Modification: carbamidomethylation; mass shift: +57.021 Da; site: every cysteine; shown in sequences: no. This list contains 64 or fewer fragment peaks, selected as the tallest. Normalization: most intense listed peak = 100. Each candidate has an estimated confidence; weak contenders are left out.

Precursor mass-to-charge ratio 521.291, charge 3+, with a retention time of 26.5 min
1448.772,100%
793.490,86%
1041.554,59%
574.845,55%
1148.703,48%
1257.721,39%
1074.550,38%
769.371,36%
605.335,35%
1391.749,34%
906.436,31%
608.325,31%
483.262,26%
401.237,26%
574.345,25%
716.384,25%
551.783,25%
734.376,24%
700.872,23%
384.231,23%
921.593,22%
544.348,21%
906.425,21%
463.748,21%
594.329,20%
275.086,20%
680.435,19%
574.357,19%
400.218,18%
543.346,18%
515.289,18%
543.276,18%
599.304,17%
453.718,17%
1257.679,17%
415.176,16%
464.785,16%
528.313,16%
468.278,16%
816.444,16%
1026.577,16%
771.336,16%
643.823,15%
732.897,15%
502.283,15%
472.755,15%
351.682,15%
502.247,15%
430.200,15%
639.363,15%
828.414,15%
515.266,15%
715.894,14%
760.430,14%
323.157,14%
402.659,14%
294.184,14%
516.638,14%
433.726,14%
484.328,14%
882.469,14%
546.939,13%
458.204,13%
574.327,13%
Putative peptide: IGDEPEKLHPVLSK - 0.99
PTMs: none
Chemical formula: C70H116N18O22
Intensity explained: 30%
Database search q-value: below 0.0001
From protein: prolyl oligopeptidase (D1632_05780, A0A3M7LAU3)
Position in protein: 230-243
Protein's organism: Chryseobacterium nematophagum
Matched peaks:
415.176: b4
468.278: internal-PEKL
515.289: parent-H2O+++
543.346: y5
574.345: y10++
608.325: b11++
715.894: y13-H2O++
716.384: y13-NH3++
769.371: b7
793.490: y7
882.469: b8
921.593: y8
1391.749: y12
1448.772: y13

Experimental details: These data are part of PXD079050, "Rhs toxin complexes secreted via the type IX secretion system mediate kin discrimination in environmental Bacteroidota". Sample source (organism): Chryseobacterium nematophagum. Sample conditions: material: culture supernatant (secreted proteins); time: overnight culture; extract: TCA precipitation. Digestion: trypsin. Instrument = timsTOF HT.